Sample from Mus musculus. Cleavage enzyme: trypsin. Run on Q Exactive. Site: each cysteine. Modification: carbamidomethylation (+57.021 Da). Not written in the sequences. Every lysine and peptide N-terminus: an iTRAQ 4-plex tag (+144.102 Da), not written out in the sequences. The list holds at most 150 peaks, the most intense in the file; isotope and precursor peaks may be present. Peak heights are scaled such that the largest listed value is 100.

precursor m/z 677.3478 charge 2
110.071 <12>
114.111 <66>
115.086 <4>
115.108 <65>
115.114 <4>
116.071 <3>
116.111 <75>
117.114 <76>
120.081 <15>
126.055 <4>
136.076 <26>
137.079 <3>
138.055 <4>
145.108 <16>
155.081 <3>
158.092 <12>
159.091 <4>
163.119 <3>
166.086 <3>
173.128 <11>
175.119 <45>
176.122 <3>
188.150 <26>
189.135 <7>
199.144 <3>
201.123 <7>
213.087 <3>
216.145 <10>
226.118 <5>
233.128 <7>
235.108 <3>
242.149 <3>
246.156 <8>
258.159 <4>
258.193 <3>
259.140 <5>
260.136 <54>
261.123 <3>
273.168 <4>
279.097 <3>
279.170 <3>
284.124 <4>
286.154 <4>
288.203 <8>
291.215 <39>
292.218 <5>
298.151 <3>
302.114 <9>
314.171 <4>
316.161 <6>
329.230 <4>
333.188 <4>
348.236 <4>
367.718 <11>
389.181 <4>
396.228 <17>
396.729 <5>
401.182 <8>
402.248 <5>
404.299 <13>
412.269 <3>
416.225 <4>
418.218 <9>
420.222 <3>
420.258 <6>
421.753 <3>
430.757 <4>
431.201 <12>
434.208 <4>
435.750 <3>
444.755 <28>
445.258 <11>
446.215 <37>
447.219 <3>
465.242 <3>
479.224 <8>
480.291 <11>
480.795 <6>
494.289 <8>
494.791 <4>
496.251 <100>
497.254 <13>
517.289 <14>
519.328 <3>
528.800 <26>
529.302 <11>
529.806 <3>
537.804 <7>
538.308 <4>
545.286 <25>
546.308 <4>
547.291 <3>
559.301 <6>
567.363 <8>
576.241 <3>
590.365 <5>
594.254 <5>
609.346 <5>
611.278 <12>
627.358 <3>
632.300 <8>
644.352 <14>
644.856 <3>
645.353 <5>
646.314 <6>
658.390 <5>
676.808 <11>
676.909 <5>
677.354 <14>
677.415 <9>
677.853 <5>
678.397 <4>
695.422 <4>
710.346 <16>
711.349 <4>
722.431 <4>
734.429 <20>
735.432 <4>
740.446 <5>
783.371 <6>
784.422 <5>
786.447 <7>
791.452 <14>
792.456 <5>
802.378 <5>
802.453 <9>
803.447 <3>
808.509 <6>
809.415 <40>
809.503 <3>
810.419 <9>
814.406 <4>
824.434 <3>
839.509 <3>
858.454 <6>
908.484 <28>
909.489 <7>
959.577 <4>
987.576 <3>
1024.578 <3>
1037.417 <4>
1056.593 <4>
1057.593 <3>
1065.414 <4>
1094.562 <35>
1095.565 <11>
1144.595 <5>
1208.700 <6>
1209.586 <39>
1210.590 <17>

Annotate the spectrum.
y1 +R = 175.119; y3 +GT = 333.188; y4 +Y = 496.251; y5 +D = 611.278; y6 +V = 710.346; y7 +V = 809.415; y8 +V = 908.484; y9 +W = 1094.562; b1 +D = 260.136; b2 +W = 446.215; b3 +V = 545.286; b4 +V = 644.352; b6 +VD = 858.454; y1-NH3 = 158.092; y2-H2O = 258.159; y2-NH3 = 259.140; y3-NH3 = 316.161; y4-NH3 = 479.224; y5-NH3 = 594.254; a2 = 418.218; a3 = 517.289; p^2 = 677.354; internal VV = 199.144; internal DY = 279.097; internal WV = 286.154; internal VVD = 314.171; imm(Y) = 136.076; imm(W) = 159.091; intact tag = 145.108; tag reporter = 114.111; tag reporter = 115.108; tag reporter = 115.114; tag reporter = 116.111; tag reporter = 117.114; imm(Y)+i = 137.079; y1+i = 176.122; b2+i = 447.219; y4+i = 497.254; b4+i = 645.353; p^2+i = 677.853; y6+i = 711.349; y7+i = 810.419; y8+i = 909.489; y9+i = 1095.565

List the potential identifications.
1. DWVVVDYGTR	0.99